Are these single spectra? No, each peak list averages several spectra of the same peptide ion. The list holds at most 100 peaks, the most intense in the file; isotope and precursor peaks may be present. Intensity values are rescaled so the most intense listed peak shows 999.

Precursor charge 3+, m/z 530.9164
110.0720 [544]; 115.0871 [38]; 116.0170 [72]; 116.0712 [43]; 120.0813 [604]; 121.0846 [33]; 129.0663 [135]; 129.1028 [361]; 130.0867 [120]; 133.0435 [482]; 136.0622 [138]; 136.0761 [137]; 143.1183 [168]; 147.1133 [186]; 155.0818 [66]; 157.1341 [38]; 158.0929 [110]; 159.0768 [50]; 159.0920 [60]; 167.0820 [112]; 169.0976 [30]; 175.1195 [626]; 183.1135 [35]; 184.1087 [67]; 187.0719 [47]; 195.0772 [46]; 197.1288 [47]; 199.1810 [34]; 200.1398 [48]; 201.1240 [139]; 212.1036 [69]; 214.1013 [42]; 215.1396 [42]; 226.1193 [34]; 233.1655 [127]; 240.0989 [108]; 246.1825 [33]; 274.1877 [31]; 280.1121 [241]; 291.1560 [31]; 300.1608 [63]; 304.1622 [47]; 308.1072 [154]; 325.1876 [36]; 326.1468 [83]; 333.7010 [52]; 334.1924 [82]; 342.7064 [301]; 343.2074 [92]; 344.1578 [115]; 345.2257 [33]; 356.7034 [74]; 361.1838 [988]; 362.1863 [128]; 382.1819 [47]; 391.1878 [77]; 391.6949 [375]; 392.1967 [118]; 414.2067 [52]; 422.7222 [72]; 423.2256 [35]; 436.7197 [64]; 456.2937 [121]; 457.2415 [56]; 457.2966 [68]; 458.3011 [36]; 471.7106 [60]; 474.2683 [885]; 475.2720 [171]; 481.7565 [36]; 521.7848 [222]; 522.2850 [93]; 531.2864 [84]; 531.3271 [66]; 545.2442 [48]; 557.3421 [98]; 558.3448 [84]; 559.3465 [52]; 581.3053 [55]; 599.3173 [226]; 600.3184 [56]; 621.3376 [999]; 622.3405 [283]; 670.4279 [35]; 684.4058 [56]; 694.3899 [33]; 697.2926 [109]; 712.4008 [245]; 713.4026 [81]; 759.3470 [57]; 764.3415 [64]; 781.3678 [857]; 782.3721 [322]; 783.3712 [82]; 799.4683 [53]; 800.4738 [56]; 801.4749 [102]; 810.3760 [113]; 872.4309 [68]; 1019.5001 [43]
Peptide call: KKDS[+79.9663]TGIC[+57.0215]FIGER (0.70); or KKDST[+79.9663]GIC[+57.0215]FIGER (0.30)
The fragments leave the site open.
Ions assigned (top candidate): y5 (621.3376), y3 (361.1838), y4 (474.2683), y6 (781.3678), y1 (175.1195), imm. F (120.0813), imm. C(cam) (133.0435), b2²⁺ (129.1028), a7 (782.3721), y5 isotope (622.3405), b7-H3PO4 (712.4008), int. C[+57.0215]F-CO (280.1121), b6-H3PO4 (599.3173), y4 isotope (475.2720), int. C[+57.0215]F (308.1072), y3 isotope (362.1863), y3-NH3 (344.1578), b7 (810.3760), y1-NH3 (158.0929), b6 (697.2926), a7 isotope (783.3712), b7-H3PO4 isotope (713.4026), y6²⁺ (391.1878), b7-H3PO4²⁺ (356.7034), b8-H3PO4 (872.4309), b8-H3PO4²⁺ (436.7197), y6-NH3 (764.3415), b6-H3PO4²⁺ (300.1608), b6-H3PO4 isotope (600.3184), y4-NH3 (457.2415), int. TG (159.0768), int. GE (187.0719), y2 (304.1622), y6-H2O²⁺ (382.1819), b9-H3PO4 (1019.5001), imm. F isotope (121.0846)

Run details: The sample comes from Escherichia coli. How were the ions fragmented? By HCD.